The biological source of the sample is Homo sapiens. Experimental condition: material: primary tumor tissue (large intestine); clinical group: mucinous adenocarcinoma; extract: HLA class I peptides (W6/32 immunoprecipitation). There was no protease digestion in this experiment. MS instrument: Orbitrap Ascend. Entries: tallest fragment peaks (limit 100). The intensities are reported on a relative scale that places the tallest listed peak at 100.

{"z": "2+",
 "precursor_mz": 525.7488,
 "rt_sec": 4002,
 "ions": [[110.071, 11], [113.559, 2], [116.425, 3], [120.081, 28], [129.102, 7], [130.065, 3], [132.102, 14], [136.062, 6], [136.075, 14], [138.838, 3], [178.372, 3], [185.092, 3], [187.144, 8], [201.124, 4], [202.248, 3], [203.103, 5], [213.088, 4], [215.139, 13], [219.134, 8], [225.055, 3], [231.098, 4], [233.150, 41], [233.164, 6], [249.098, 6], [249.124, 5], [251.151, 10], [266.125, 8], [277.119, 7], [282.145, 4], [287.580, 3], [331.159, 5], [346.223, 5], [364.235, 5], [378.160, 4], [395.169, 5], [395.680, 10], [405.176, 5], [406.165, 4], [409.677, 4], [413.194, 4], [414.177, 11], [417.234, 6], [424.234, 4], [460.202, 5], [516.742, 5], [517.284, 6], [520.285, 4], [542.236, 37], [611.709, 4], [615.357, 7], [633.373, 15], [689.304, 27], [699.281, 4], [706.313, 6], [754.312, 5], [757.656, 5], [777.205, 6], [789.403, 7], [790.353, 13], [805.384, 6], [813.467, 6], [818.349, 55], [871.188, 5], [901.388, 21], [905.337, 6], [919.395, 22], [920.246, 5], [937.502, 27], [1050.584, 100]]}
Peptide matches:
- FEHQFETL [0.99]
Mods: none; Precursor mass error: +1.2 ppm; Share of listed intensity explained: 49%; Bonds covered: 6 of 7; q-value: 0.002; Protein: Charged multivesicular body protein 1b (CHMP1B, Q7LBR1); Position in protein: 118-125; Organism: Homo sapiens; Measured neutral mass: 1049.483 Da; Residues whose order the peaks leave open: F1-E2
Labelled peaks:
  110.071 immonium H
  120.081 immonium F
  132.102 y1
  203.103 ET-CO internal
  213.088 ET-H2O internal
  215.139 y2-H2O
  231.098 ET internal
  233.150 y2
  249.124 a2
  266.125 HQ internal
  277.119 b2
  395.169 EHQ internal
  405.176 QFE internal
  409.677 b6(2+)
  413.194 HQF internal
  414.177 b3
  460.202 b7(2+)
  516.742 prec-H2O(2+)
  542.236 b4
  689.304 b5
  790.353 a6
  818.349 b6
  901.388 b7-H2O
  919.395 b7